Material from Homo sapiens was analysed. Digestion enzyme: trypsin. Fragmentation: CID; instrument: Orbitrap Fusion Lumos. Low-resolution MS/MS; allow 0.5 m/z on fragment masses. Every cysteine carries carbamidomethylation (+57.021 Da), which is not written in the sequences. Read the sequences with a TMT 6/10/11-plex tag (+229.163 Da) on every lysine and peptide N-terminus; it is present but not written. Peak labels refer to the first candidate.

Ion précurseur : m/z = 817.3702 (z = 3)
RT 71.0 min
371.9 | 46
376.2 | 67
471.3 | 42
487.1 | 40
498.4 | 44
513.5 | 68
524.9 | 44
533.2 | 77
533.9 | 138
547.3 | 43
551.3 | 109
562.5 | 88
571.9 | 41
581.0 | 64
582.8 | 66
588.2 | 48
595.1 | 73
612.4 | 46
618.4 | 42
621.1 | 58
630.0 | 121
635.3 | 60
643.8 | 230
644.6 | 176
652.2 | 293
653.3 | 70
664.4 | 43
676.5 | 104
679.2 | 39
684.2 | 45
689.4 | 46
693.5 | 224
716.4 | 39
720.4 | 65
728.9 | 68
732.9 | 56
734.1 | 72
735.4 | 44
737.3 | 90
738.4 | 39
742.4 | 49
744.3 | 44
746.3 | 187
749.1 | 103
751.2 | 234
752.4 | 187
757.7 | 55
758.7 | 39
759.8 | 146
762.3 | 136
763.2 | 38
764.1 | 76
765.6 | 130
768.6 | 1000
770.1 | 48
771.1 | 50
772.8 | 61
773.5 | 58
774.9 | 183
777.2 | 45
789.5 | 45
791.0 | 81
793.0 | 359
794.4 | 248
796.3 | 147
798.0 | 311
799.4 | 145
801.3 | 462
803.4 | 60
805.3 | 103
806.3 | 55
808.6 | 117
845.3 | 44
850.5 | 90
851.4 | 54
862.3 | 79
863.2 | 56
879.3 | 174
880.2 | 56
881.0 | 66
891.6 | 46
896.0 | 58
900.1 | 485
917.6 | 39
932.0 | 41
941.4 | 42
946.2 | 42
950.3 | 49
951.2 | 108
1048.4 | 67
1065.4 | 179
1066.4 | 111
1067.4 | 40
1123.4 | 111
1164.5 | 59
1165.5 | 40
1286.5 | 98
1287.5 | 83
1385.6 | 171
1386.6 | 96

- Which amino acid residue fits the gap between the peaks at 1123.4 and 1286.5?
  Gap of 163.1 observed, consistent with residue mass 163.1 for tyrosine (Y).

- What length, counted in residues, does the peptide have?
  A total of 18 residues.

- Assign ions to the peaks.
  551.3 -> y4; 652.2 -> y5 +T; 751.2 -> y6 +V; 879.3 -> y7 +Q; 1065.4 -> y8 +W; 1164.5 -> y9 +V; 582.8 -> y9^2+; 664.4 -> y10^2+ +Y; 471.3 -> b2 +QI; 1123.4 -> b8; 1286.5 -> b9 +Y; 643.8 -> b9^2+; 1385.6 -> b10 +V; 693.5 -> b10^2+; 850.5 -> b12^2+ +WQ; 900.1 -> b13^2+ +V; 862.3 -> y7-NH3; 737.3 -> b11-H3PO4^2+; 801.3 -> b12-H3PO4^2+; 805.3 -> b5-H2O or y13-H2O^2+; 653.3 -> y5 13C; 863.2 -> y7-NH3 13C; 880.2 -> y7 13C; 1165.5 -> y9 13C; 1287.5 -> b9 13C; 1386.6 -> b10 13C

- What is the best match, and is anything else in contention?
  1. QIANS[Phospho]QDGYVWQVTDM[Oxidation]NR 99%

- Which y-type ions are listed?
  y4, y5, y6, y7, y8, y9 and y10.

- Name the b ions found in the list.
  b2, b8, b9, b10, b12 and b13.

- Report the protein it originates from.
  RNA-binding protein RO60 (RO60, P10155), residues 15 to 32.